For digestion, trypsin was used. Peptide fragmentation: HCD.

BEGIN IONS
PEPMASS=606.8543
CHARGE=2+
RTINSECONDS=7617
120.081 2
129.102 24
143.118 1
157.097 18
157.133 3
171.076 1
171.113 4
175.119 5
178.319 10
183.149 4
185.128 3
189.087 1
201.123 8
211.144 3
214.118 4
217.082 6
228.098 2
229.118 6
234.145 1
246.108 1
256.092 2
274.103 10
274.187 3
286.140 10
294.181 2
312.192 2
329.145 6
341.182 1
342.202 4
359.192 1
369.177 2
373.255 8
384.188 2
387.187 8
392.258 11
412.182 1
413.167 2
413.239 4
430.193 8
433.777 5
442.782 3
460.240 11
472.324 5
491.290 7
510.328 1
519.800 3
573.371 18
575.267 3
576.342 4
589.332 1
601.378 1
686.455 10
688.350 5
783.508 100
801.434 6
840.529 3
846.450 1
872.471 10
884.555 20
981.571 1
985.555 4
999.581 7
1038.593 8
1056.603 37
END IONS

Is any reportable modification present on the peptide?
Affirmative: carbamylation on the N-terminus.

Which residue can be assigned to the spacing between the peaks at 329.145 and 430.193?
Observed 101.048, residue mass 101.048, matched to threonine (T).

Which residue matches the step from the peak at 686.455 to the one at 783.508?
The spacing of 97.053 matches proline (P), whose residue mass is 97.053.

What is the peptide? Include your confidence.
(+43.01)-LGDTPITVVVR (strong)

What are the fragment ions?
129.10: a1 | 157.10: b1 | 175.12: y1 | 183.15: int(PI-CO) | 189.09: int(DT-CO) | 201.12: int(TV) | 211.14: int(PI) | 214.12: b2 | 217.08: int(DT) | 256.09: int(GDT-H2O) | 274.10: int(GDT) | 274.19: y2 | 294.18: int(TPI-H2O) | 312.19: int(TPI) | 329.15: b3 | 373.26: y3 | 392.26: y7++ | 412.18: b4-H2O | 413.24: int(TPIT) | 430.19: b4 | 433.78: y8-H2O++ | 442.78: y8++ | 472.32: y4 | 491.29: y9-H2O++ | 510.33: int(PITVV) | 519.80: y10-H2O++ | 573.37: y5 | 686.46: y6 | 783.51: y7 | 884.56: y8 | 981.57: y9-H2O | 999.58: y9 | 1056.60: y10

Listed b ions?
b1, b2, b3 and b4.